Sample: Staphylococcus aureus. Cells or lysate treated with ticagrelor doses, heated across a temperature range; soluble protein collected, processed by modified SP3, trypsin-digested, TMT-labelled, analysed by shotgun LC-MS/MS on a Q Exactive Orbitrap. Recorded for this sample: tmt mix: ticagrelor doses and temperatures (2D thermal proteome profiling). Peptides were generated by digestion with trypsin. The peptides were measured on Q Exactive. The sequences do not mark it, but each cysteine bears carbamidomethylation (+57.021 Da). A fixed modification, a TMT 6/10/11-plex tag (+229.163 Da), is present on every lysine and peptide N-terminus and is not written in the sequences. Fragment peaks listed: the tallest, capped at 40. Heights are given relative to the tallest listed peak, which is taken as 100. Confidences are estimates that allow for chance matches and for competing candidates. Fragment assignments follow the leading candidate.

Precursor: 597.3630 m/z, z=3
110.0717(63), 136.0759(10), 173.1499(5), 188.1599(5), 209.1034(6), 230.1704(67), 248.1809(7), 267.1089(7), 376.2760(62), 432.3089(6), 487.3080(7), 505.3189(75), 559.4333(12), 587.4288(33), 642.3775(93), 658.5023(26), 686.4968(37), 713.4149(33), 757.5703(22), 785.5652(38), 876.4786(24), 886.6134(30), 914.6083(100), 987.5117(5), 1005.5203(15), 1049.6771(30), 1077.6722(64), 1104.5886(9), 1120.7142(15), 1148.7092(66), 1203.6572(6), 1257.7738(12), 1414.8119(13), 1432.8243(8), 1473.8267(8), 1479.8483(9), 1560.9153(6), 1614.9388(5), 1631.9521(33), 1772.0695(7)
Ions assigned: 376.2760 y1; 505.3189 y2; 642.3775 y3; 713.4149 y4; 876.4786 y5; 1005.5203 y6; 1104.5886 y7; 1203.6572 y8; 587.4288 b1; 686.4968 b2; 785.5652 b3; 914.6083 b4; 1077.6722 b5; 1148.7092 b6; 1414.8119 b8; 487.3080 y2-H2O; 987.5117 y6-H2O; 559.4333 a1; 658.5023 a2; 757.5703 a3; 886.6134 a4; 1049.6771 a5; 1120.7142 a6; 209.1034 int(AH); 267.1089 int(HE); 110.0717 H immonium; 136.0759 Y immonium; 230.1704 cleaved tag
Best hit: KVVEYAHEK 0.99
Chemical formula: C74[13C]12H139N16[15N]3O21 | Calculated mass: 1789.0707 Da | Mass error: -1.9 ppm | Bonds covered: 8 of 8 | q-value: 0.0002 | Taxon: Staphylococcus aureus | Precursor neutral mass: 1789.067 Da | Order not shown by the fragments: none